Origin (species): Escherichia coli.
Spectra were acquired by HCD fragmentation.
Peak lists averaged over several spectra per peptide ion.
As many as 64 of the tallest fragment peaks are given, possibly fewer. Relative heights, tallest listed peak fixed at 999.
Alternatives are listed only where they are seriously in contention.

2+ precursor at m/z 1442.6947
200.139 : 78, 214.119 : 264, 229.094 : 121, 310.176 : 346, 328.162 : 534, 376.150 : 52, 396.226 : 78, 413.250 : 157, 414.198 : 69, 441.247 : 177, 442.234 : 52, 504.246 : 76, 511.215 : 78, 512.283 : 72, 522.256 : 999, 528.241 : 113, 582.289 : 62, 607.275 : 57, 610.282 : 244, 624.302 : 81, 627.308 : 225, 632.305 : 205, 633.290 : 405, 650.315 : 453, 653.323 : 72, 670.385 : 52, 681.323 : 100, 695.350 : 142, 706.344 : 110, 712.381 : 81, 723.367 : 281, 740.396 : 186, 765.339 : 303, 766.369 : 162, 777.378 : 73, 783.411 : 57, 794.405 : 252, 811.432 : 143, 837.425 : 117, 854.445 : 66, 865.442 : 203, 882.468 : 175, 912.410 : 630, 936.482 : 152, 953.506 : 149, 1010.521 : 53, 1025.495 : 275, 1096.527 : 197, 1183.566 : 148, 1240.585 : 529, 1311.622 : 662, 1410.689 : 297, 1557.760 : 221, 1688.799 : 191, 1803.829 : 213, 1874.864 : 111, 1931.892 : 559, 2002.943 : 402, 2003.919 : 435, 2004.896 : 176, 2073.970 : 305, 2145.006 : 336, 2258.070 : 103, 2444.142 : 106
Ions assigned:
| m/z | ion |
|---|---|
| 310.176 | y2+ |
| 522.256 | y4+ |
| 650.315 | y5+ |
| 765.339 | y6+ |
| 912.410 | y7+ |
| 1025.495 | y8+ |
| 1096.527 | y9+ |
| 1183.566 | y10+ |
| 1240.585 | y11+ |
| 1311.622 | y12+ |
| 1410.689 | y13+ |
| 1557.760 | y14+ |
| 1688.799 | y15+ |
| 1803.829 | y16+ |
| 1874.864 | y17+ |
| 1931.892 | y18+ |
| 2073.970 | y20+ |
| 2145.006 | y21+ |
| 2258.070 | y22+ |
| 2444.142 | y24+ |
| 214.119 | b2+ |
| 328.162 | b3+ |
| 441.247 | b4+ |
| 627.308 | b6+ |
| 740.396 | b7+ |
| 811.432 | b8+ |
| 882.468 | b9+ |
| 953.506 | b10+ |
| 1010.521 | b11+ |
| 504.246 | y4-H2O+ |
| 632.305 | y5-H2O+ |
| 633.290 | y5-NH3+ |
| 610.282 | b6-NH3+ |
| 723.367 | b7-NH3+ |
| 794.405 | b8-NH3+ |
| 865.442 | b9-NH3+ |
| 936.482 | b10-NH3+ |
| 413.250 | a4+ |
| 229.094 | NN internal |
| 376.150 | PDY internal |
| 414.198 | NIGE internal |
Possible sequences: {"VNNIGEIAAAGADMFVAGSAIFDQPDYK": 0.99}
Modifications: none
Share of listed intensity explained: 80%
Protein's organism: Escherichia coli